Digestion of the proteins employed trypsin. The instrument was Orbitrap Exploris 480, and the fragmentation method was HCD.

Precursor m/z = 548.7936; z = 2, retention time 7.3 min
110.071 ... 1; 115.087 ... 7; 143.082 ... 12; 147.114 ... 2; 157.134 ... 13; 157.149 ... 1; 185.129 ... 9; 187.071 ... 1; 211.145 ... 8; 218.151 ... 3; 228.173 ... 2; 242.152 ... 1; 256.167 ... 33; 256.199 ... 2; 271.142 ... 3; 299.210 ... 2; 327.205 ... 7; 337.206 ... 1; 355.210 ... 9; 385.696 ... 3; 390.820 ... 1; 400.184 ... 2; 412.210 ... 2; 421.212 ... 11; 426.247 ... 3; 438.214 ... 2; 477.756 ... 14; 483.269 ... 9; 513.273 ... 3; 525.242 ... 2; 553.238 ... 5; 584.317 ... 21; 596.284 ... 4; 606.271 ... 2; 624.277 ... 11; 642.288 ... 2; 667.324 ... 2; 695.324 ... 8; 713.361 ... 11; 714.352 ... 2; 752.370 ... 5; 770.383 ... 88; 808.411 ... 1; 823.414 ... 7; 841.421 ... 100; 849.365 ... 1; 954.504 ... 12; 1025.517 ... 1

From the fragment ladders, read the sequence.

The precursor ion (m/z 548.7936, charge 2+) has a neutral mass of 1095.573 Da.

y ions in order from the C-terminus, measured from water plus a proton (19.018):
y1 147.114: +128.096 = K
y2 218.151: +71.037 = A
y3 355.210: +137.059 = H
y4 426.247: +71.037 = A
y5 483.269: +57.022 = G
y6 584.317: +101.048 = T
y7 713.361: +129.044 = E
y8 770.383: +57.022 = G
y9 841.421: +71.038 = A
y10 954.504: +113.083 = L/I
Taking the last y ion from MH+ leaves 142.08 = a gap consistent with A + A

The b series is read from the N-terminus and starts from a proton (1.007):
b2 143.082: +142.075 = a gap consistent with A + A
b3 256.167: +113.085 = L/I
b4 327.205: +71.038 = A
b ion 513.273: +186.068 = a gap that may be W, or A + D, or E + G (this step gives no order)

Result: (142.075 Da)LAGETGAHAK, incomplete where a mass is shown. Any L could be I.

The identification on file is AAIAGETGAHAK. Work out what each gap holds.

142.075: AA, 142.074 by calculation
Its calculated mass is 1095.567 Da, and the precursor gives 1095.573.

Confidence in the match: almost certain, 99%
Explained peaks: 110.071 Imm-H, 115.087 a2, 143.082 b2, 147.114 y1, 157.134 int. AI-CO, 185.129 int. AI, 187.071 int. GE, 218.151 y2, 228.173 a3, 242.152 int. IAG, 256.167 b3, 299.210 a4, 327.205 b4, 355.210 y3, 385.696 y8^2, 412.210 y9-H2O^2, 421.212 y9^2, 426.247 y4, 477.756 y10^2, 483.269 y5, 513.273 b6, 584.317 y6, 713.361 y7, 752.370 y8-H2O, 770.383 y8, 823.414 y9-H2O, 841.421 y9, 954.504 y10